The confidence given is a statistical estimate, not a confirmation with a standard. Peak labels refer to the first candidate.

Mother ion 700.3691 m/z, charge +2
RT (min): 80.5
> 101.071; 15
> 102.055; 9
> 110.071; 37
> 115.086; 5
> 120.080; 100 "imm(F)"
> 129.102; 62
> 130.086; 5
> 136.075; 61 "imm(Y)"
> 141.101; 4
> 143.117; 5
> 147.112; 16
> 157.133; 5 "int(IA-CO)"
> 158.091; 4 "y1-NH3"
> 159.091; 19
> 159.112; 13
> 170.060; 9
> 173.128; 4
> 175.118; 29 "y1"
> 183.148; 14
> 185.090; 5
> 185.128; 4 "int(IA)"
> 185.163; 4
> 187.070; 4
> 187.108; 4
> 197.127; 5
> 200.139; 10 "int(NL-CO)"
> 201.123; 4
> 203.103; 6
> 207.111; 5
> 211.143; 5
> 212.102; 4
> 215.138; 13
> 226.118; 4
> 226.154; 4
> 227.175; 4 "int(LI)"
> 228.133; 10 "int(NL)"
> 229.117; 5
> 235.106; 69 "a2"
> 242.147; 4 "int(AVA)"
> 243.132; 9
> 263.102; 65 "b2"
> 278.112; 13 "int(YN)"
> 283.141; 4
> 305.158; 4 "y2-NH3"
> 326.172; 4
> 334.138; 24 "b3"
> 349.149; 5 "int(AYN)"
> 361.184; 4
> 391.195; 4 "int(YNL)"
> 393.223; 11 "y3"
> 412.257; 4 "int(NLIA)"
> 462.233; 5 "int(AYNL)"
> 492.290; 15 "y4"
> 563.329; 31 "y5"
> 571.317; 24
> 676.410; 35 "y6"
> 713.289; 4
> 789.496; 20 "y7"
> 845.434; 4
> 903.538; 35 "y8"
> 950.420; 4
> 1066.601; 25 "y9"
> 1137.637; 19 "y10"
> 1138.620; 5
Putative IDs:
1. DFAYNLIAVAFR	almost certain
Formula: C67H98N16O17
Mass error: -4.2 ppm
Cleavages seen: 9 of 11
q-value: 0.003
Protein: Nucleoporin Nup37 (Nup37, Q9VBU8)
Residues: 26-37
Protein's organism: Drosophila melanogaster
Specificity: one end was not made by the enzyme
Residues the ladder does not order: D1-F2, A10-F11

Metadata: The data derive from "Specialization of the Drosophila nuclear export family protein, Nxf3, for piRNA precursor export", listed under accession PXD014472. The sample was taken from Drosophila melanogaster. The sample: strain: w1118; material: ovary; genotype: wild type (control); time: 3-5 days old; treatment: Nxf3 immunoprecipitation; extract: anti-Nxf3 immunoprecipitate, on-bead trypsin digest. Proteolysis: trypsin. MS instrument: Q Exactive HF | fragmentation: HCD.